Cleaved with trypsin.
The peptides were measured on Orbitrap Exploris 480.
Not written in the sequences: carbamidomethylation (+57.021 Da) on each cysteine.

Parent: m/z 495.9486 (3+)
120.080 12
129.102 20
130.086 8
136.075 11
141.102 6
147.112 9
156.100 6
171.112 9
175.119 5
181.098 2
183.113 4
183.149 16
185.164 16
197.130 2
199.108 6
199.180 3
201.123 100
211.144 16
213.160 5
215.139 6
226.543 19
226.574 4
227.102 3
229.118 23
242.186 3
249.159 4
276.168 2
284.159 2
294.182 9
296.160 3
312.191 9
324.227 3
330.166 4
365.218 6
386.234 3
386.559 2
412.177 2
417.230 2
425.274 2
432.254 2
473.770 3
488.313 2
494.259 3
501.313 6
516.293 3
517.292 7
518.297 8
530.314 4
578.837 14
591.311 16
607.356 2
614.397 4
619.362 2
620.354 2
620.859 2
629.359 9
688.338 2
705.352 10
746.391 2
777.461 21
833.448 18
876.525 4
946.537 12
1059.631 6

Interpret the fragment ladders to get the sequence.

A precursor at m/z 495.9486 with charge 3+ means a neutral mass of 1484.824 Da.

y ions in order from the C-terminus, measured from water plus a proton (19.018):
y1 147.112: +128.094 = K
y2 294.182: +147.070 = F
y3 365.218: +71.036 = A
y4 494.259: +129.041 = E
y5 591.311: +97.052 = P
y6 705.352: +114.041 = N
y7 833.448: +128.096 = K
y8 946.537: +113.089 = L/I
y9 1059.631: +113.094 = L/I
Last y ion to MH+: 426.20 = a stretch that the mass alone does not identify

From a start of one proton (1.007), the b ions read from the N-terminal end:
b2 229.118: +228.111 = tentatively D + L/I, or E + V, or M + P, order unknown
b3 330.166: +101.048 = T

Between the cleavages of b 330.166 and y 1059.631, by the precursor mass: 97.04 = P

The steps fix (228.111 Da)TPLLKNPEAFK, where a mass stands for residues that they leave open. I and L are not distinguished.

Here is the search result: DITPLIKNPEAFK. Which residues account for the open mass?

Gap 228.111 -> DI (228.111)
Whole peptide: calculated 1484.824 Da, measured 1484.824.

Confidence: 99%
Peak annotations: {"immonium F": 120.080, "y1-H2O": 129.102, "y1-NH3": 130.086, "y1": 147.112, "int. TP-CO": 171.112, "int. TP-H2O": 181.098, "y3(2+)": 183.113, "int. PL-CO": 183.149, "int. IT-H2O": 197.130, "int. TP": 199.108, "a2": 201.123, "int. PL": 211.144, "int. IT": 215.139, "int. PE": 227.102, "b2": 229.118, "int. IK": 242.186, "y2-H2O": 276.168, "y2": 294.182, "y5(2+)": 296.160, "int. ITP": 312.191, "int. PLI": 324.227, "b3": 330.166, "y3": 365.218, "y7(2+)": 417.230, "int. ITPL": 425.274, "y8(2+)": 473.770, "y4": 494.259, "y9(2+)": 530.314, "y10(2+)": 578.837, "y5": 591.311, "y11-H2O(2+)": 620.354, "y11-NH3(2+)": 620.859, "y11(2+)": 629.359, "y6-NH3": 688.338, "y6": 705.352, "y7": 833.448, "y8": 946.537, "y9": 1059.631}